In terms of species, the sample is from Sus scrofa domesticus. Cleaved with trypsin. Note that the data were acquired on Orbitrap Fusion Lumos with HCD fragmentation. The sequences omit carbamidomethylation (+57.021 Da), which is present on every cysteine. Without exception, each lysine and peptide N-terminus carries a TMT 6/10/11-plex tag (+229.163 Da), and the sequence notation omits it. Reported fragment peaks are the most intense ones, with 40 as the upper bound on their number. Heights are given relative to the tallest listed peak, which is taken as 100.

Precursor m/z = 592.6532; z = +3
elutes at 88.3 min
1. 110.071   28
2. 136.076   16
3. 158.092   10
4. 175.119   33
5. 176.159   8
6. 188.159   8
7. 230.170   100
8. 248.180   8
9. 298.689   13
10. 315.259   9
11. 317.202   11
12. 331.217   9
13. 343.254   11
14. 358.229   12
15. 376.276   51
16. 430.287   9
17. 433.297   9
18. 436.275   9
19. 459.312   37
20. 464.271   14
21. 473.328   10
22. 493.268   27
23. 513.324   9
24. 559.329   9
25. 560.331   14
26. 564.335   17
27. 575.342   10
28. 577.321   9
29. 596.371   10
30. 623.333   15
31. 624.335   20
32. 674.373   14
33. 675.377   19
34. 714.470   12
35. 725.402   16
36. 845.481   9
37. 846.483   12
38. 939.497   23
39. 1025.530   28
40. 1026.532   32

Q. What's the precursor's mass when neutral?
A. The calculation (m/z − 1.00728) × 3 returns 1774.938 Da.

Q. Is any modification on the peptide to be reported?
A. Yes, it is modified: oxidation on M3 and oxidation on M10.

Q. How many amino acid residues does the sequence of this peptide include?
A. 11 amino acid residues.

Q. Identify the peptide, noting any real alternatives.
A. ISM[+15.9949]PDVDLHM[+15.9949]K (99%)

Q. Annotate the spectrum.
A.
y1	376.276
b1	343.254
b2	430.287
b3	577.321
b4	674.373
y2-CH4SO	459.312
y3-CH4SO	596.371
b3-CH4SO	513.324
b5-CH4SO	725.402
b7-CH4SO	939.497
a1	315.259
immonium H	110.071
tag ion	230.170

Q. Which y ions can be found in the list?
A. y1.

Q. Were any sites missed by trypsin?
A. Zero missed sites.